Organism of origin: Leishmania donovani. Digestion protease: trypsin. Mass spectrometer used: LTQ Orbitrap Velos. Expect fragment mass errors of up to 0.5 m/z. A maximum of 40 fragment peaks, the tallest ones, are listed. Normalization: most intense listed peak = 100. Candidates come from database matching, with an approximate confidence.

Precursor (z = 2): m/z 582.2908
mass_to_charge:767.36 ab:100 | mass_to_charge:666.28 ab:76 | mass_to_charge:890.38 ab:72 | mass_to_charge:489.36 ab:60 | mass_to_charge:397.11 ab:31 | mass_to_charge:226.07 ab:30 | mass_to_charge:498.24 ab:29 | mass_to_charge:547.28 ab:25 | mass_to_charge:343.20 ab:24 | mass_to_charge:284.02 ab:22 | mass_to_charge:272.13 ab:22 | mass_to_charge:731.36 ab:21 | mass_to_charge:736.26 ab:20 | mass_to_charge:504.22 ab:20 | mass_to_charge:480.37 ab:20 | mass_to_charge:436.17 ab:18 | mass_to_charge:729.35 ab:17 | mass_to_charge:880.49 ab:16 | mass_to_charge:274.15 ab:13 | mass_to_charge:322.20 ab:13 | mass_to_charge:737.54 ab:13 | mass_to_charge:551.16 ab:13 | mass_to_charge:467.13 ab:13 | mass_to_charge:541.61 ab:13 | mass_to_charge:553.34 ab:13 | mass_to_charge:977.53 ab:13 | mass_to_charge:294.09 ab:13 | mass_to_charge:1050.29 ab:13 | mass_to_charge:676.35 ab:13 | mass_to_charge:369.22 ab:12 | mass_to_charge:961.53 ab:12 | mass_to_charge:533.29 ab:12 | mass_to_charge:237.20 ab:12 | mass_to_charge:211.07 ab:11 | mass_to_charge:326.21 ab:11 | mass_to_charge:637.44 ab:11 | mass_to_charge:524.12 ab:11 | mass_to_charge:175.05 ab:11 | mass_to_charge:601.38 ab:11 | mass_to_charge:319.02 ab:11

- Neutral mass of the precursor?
  (m/z − 1.00728) × 2 = 1162.567 Da.

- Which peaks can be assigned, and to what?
  767.36 [y6] | 666.28 [y5] | 489.36 [y8 2+] | 397.11 [b4] | 498.24 [b5] | 547.28 [y4-H2O] | 284.02 [b3] | 436.17 [y3] | 880.49 [y7] | 322.20 [y2] | 977.53 [y8] | 369.22 [a4] | 175.05 [y1]

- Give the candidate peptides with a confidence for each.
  {"DAPLTTENFR": 0.99}

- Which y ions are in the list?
  y1, y2, y3, y5, y6, y7 and y8.

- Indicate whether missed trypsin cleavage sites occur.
  No site was missed.

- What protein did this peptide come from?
  Peptidyl-prolyl cis-trans isomerase (CGC20_20290, A0A3S5H5N2), residues 51 to 60; the same sequence is also encoded elsewhere (other genes: 1).